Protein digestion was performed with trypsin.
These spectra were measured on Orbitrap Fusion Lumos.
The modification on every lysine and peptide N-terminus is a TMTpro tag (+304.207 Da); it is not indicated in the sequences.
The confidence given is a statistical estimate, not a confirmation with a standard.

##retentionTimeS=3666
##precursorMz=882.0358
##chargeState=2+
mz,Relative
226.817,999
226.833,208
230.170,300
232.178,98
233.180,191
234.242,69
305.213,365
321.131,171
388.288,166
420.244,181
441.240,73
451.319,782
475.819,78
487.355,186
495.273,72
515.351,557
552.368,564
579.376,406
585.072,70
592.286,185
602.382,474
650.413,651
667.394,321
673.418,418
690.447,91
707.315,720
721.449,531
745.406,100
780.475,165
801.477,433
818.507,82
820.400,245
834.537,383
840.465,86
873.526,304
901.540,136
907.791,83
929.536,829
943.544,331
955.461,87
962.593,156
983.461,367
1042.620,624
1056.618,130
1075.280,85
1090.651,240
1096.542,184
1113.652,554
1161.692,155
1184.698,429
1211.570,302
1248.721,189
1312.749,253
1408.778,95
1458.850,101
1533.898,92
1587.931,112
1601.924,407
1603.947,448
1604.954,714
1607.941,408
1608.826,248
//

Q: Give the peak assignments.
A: 451.319 y1 +K, 579.376 y2 +Q, 650.413 y3 +A, 721.449 y4 +A, 834.537 y5 +L, 962.593 y6 +Q, 1090.651 y7 +Q, 1161.692 y8 +A, 1248.721 y9 +S, 515.351 b2 +PL, 602.382 b3 +S, 673.418 b4 +A, 801.477 b5 +Q, 929.536 b6 +Q, 1042.620 b7 +L, 1113.652 b8 +A, 1184.698 b9 +A, 1312.749 b10 +Q, 487.355 a2, 901.540 a6, 873.526 p-17^2, 305.213 tag ion

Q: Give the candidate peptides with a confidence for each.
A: PLSAQQLAAQK, 99%
Likely also present: DGDDIYLDTK, charge 2, m/z 881.97; its peaks: 552.368 y2, 592.286 b3, 667.394 y3, 707.315 b4, 780.475 y4, 820.400 b5, 943.544 y5, 983.461 b6, 1056.618 y6, 1096.542 b7, 1211.570 b8